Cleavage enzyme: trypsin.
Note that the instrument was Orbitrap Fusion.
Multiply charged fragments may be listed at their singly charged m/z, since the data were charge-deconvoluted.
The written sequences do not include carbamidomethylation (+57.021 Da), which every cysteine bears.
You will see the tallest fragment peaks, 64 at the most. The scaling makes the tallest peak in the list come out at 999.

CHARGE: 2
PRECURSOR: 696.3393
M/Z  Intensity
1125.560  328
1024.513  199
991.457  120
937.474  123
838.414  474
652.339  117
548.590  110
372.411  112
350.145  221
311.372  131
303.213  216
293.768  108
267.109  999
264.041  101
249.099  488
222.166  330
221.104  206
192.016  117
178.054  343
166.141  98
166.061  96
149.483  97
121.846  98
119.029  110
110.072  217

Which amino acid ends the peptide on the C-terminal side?
That is lysine (K).

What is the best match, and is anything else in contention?
EHTSVWYADRK
Reliability: secure

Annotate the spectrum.
110.07 imm H
249.10 b2-H2O
267.11 b2
303.21 y2
350.15 b3-H2O
652.34 y5
838.41 y6
937.47 y7
1024.51 y8
1125.56 y9

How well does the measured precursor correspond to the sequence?
theoretical_mz=696.3388; error=+0.8 ppm.

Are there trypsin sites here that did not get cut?
1 left uncut: after R10.